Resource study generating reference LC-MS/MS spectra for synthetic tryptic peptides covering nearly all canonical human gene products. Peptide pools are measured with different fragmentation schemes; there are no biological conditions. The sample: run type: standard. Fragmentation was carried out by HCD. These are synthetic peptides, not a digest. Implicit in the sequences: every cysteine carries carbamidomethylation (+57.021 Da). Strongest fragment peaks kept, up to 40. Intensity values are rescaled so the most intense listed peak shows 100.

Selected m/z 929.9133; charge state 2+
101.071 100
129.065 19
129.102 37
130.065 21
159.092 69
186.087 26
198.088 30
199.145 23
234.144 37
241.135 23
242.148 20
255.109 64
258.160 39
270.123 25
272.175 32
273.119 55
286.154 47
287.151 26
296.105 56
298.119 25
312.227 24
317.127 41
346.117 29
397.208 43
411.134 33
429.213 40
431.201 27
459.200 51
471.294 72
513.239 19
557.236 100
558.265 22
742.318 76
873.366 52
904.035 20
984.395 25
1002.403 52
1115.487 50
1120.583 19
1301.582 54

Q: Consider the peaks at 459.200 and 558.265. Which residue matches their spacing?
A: Peak-to-peak difference 99.065; matches valine (V), residue mass 99.068.

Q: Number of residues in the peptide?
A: Residue count: 15.

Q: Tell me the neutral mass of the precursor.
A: It is 1857.812 Da, since (m/z − 1.00728) × 2 gives that value.

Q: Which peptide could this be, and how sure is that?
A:
1. GSQWVWLEMGQCYSK - 0.99

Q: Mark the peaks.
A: 557.236 = y4; 101.071 = immonium Q; 742.318 = y6; 159.092 = immonium W; 255.109 = b3-18; 273.119 = b3; 1301.582 = y10; 873.366 = y7; 1002.403 = y8; 459.200 = b4; 1115.487 = y9; 286.154 = internal WV; 397.208 = y3; 317.127 = internal MGQ; 429.213 = internal WLE; 258.160 = internal WV-28; 234.144 = y2; 129.102 = y1-18; 411.134 = internal CYS; 346.117 = internal GQC; 431.201 = a4; 186.087 = internal GQ; 984.395 = y8-18; 558.265 = b5

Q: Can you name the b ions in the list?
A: b3, b4 and b5.

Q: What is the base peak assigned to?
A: The identity of the m/z 557.236 peak is y4: the last 4 residues (CYSK), charge 1+.

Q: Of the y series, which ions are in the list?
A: y2, y3, y4, y6, y7, y8, y9 and y10.